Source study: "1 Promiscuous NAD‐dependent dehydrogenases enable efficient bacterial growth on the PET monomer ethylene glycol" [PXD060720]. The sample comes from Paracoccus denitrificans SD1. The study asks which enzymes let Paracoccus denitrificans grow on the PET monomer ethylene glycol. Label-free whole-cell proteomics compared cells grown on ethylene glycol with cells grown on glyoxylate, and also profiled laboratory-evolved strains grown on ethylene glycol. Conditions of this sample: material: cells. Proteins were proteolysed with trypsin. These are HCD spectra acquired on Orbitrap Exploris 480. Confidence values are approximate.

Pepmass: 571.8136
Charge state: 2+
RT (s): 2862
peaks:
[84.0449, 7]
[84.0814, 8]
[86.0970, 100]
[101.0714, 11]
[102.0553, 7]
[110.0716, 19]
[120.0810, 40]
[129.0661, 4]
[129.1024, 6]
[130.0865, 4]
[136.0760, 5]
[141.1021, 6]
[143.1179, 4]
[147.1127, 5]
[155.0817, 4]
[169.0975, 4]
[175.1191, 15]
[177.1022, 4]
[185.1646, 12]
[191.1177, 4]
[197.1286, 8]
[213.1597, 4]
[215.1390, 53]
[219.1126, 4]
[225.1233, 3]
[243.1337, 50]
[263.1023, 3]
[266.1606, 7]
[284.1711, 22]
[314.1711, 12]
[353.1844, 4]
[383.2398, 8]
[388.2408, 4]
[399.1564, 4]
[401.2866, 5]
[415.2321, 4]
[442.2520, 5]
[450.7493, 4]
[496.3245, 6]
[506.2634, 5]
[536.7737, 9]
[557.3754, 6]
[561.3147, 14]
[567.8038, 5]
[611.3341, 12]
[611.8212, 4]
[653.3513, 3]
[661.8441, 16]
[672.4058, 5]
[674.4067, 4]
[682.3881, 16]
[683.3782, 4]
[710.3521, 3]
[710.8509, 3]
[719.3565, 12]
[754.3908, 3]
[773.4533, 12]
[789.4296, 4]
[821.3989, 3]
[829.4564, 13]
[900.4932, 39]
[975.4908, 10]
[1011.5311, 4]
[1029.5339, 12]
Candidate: IEAFADIVHK [0.99]
Modified residues: none | Calculated mass: 1141.6132 Da | Cleavages seen: 8 of 9 | Protein: Dual-specificity RNA methyltransferase RlmN (rlmN, A1B4Z8) | Position in protein: 340-349 | Order not shown by the fragments: A5-D6
Explained peaks:
- imm(E-H2O), 84.04
- imm(K-NH3), 84.08
- imm(L/I), 86.10
- imm(E), 102.06
- imm(H), 110.07
- imm(F), 120.08
- y1-H2O, 129.10
- y1-NH3, 130.09
- y1, 147.11
- int. IV-CO, 185.16
- int. AF-CO, 191.12
- int. IV, 213.16
- a2, 215.14
- int. AF, 219.11
- b2-H2O, 225.12
- b2, 243.13
- y2-H2O, 266.16
- y2, 284.17
- b3, 314.17
- y3, 383.24
- y7++, 415.23
- y8++, 450.75
- y4, 496.32
- y9-H2O++, 506.26
- y6, 682.39
- y7, 829.46
- y8, 900.49
- y9-H2O, 1011.53
- y9, 1029.53